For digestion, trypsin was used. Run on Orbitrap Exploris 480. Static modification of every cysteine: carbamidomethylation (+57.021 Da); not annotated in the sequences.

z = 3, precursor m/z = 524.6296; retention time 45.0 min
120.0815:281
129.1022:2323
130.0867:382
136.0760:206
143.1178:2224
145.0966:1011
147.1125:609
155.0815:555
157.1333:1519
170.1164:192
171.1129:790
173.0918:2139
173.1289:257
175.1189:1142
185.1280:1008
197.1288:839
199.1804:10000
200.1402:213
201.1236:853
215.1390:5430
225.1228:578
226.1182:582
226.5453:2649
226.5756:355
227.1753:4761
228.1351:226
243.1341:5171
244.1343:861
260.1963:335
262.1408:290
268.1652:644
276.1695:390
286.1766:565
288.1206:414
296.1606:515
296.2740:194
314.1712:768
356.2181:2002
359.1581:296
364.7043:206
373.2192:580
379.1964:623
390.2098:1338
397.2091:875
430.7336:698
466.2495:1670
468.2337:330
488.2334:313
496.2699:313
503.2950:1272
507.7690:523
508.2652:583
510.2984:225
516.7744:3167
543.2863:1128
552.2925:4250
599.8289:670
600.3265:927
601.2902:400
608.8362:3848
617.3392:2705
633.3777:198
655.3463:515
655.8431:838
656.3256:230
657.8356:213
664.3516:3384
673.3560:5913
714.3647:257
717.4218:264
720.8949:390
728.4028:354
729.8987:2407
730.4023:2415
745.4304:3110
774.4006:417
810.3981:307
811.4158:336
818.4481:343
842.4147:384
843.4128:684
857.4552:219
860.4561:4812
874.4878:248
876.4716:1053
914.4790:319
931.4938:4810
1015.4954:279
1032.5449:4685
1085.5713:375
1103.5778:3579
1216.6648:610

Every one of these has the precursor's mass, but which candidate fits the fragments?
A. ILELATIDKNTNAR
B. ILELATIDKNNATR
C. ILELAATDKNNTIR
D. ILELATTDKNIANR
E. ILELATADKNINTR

E
Matched b and y ion counts: 13 for A, 14 for B, 17 for C, 14 for D and 21 for E.

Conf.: confident, 99%
Labelled peaks: internal AT-28 145.0966, internal AT-18 155.0815, internal LA-28 157.1333, internal AT 173.0918, y1 175.1189, internal LA 185.1280, a2 199.1804, internal NI-28 200.1402, internal LE-28 215.1390, internal LE-18 225.1228, b2 227.1753, internal NI 228.1351, internal LE 243.1341, internal LAT-18 268.1652, y2 276.1695, internal LAT 286.1766, internal TAD 288.1206, internal ELA-18 296.1606, internal ELA 314.1712, b3 356.2181, internal ATAD 359.1581, y6-17^2 364.7043, y6^2 373.2192, y3 390.2098, y7^2 430.7336, y8^2 466.2495, y4 503.2950, y9-18^2 507.7690, y9-17^2 508.2652, y9^2 516.7744, y10-18^2 543.2863, y10^2 552.2925, y11-18^2 599.8289, y11-17^2 600.3265, y11^2 608.8362, y5 617.3392, y12-18^2 664.3516, y12^2 673.3560, y13-18^2 720.8949, y6-17 728.4028, y13^2 729.8987, y13^2 13C 730.4023, y6 745.4304, y7 860.4561, y8 931.4938, y9 1032.5449, y10-18 1085.5713, y10 1103.5778, y11 1216.6648